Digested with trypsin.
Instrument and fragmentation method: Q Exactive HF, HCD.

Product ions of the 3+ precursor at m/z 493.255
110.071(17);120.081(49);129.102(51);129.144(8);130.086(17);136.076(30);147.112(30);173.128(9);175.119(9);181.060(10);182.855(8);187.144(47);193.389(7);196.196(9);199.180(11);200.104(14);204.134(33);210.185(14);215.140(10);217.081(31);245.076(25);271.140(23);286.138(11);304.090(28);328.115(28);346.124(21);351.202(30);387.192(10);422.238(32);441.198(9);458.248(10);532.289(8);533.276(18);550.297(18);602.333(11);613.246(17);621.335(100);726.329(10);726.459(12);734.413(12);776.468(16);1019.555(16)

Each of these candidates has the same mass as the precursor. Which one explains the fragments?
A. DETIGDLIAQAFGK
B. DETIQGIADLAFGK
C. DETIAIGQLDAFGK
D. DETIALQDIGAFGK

A
For the b and y ions, the match counts are 10 for A, 7 for B, 7 for C and 7 for D.

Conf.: 99%
Peak assignments: 120.081 (F immonium) | 129.102 (y1-H2O) | 130.086 (y1-NH3) | 147.112 (y1) | 187.144 (internal TI-CO) | 200.104 (internal AQ) | 204.134 (y2) | 215.140 (internal TI) | 217.081 (a2) | 245.076 (b2) | 271.140 (internal AQA) | 286.138 (internal IGD) | 328.115 (b3-H2O) | 346.124 (b3) | 351.202 (y3) | 422.238 (y4) | 441.198 (b4-H2O) | 533.276 (y5-NH3) | 550.297 (y5) | 613.246 (b6-H2O) | 621.335 (y6) | 726.329 (b7-H2O) | 734.413 (y7) | 1019.555 (y10)